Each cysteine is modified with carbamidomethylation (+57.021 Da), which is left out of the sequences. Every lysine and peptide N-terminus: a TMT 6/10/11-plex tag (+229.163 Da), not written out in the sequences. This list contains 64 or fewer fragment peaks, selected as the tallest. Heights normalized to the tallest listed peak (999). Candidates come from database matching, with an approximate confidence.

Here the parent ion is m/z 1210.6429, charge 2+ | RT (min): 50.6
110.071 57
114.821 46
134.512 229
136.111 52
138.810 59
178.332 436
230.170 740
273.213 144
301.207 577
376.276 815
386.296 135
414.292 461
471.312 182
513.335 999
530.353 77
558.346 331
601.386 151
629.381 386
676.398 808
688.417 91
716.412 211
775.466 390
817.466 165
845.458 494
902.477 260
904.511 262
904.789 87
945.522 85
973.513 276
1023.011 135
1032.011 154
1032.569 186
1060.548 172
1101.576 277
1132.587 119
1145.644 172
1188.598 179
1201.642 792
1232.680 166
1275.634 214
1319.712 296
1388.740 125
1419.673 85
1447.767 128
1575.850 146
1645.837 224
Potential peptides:
#1 AIGSASEGAQSSLQEVYHK - near certain
Precursor mass error: -1.5 ppm
Protein's organism: Homo sapiens
Neutral mass: 2419.271 Da
Ion assignments: 110.071 -> imm. H; 230.170 -> tag ion; 273.213 -> a1; 301.207 -> b1; 376.276 -> y1; 386.296 -> a2; 414.292 -> b2; 471.312 -> b3; 513.335 -> y2; 530.353 -> a4; 558.346 -> b4; 601.386 -> a5; 629.381 -> b5; 676.398 -> y3; 688.417 -> a6; 716.412 -> b6; 775.466 -> y4; 817.466 -> a7; 845.458 -> b7; 902.477 -> b8; 904.511 -> y5; 945.522 -> a9; 973.513 -> b9; 1023.011 -> b18²⁺; 1032.569 -> y6; 1060.548 -> y18²⁺; 1101.576 -> b10; 1145.644 -> y7; 1188.598 -> b11; 1201.642 -> prec-H2O²⁺; 1232.680 -> y8; 1275.634 -> b12; 1319.712 -> y9; 1447.767 -> y10; 1575.850 -> y12; 1645.837 -> b15

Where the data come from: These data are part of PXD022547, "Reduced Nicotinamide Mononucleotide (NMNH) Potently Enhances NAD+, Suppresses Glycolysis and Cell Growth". The biological material was derived from Homo sapiens. Sample details: material: cultured cells. Digestion of the proteins employed trypsin. Instrument: Orbitrap Fusion Lumos, HCD.